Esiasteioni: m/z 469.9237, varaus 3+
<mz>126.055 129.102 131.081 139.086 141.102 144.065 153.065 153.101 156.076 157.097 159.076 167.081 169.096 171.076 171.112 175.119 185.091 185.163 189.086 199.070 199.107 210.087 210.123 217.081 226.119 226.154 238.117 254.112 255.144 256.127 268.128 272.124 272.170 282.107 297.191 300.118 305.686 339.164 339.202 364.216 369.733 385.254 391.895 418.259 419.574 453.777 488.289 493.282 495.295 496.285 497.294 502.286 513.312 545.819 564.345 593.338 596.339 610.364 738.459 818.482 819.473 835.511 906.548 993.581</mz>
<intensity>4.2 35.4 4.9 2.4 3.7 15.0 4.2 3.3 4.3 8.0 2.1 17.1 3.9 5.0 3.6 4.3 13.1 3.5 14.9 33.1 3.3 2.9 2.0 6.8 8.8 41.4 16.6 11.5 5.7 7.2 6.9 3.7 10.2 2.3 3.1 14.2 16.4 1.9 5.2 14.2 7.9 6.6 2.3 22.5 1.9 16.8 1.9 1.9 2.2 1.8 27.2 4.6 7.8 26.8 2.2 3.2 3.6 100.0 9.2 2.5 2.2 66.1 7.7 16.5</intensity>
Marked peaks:
* 175.119 = y1 +R
* 272.170 = y2 +P
* 385.254 = y3 +I
* 513.312 = y4 +Q
* 610.364 = y5 +P
* 305.686 = y5^2
* 738.459 = y6 +K
* 369.733 = y6^2
* 835.511 = y7 +P
* 418.259 = y7^2
* 906.548 = y8 +A
* 453.777 = y8^2
* 993.581 = y9 +S
* 497.294 = y9^2
* 545.819 = y10^2 +P
* 364.216 = y10^3
* 596.339 = y11^2 +T
* 217.081 = b2 +DT
* 255.144 = y2-NH3
* 496.285 = y4-NH3
* 593.338 = y5-NH3
* 818.482 = y7-NH3
* 488.289 = y9-H2O^2
* 199.070 = b2-H2O
* 300.118 = b3-H2O
* 189.086 = a2
* 131.081 = internal SA-CO
* 141.102 = internal AP-CO
* 157.097 = internal PS-CO
* 159.076 = internal SA
* 167.081 = internal PS-H2O
* 169.096 = internal AP
* 171.112 = internal TP-CO
* 185.091 = internal PS
* 199.107 = internal TP
* 226.119 = internal PQ
* 226.154 = internal PK
* 238.117 = internal PSA-H2O
* 256.127 = internal PSA
* 297.191 = internal APK
* 339.202 = internal PQI
* 564.345 = internal PKPQI
Peptide candidates:
1. DTTPSAPKPQIPR (prob. 99%)
Chemical formula: C61H102N18O20
Calculated mass: 1406.7518 Da
Error: -1.8 ppm
Protein: PGRMC1_2 (MEDL_12809, A0A8S3QME0)
Position in protein: 48-60
Order not fixed by the main ion series: D1-T2

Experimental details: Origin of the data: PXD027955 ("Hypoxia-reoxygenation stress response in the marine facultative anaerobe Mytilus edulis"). Source organism: Mytilus edulis. Recorded for this sample: material: digestive gland mitochondria; extract: phosphoprotein enrichment; treatment: hypoxia-reoxygenation (10 min anoxia, 15 min reoxygenation). enzyme=trypsin. Note that the instrument was Q Exactive.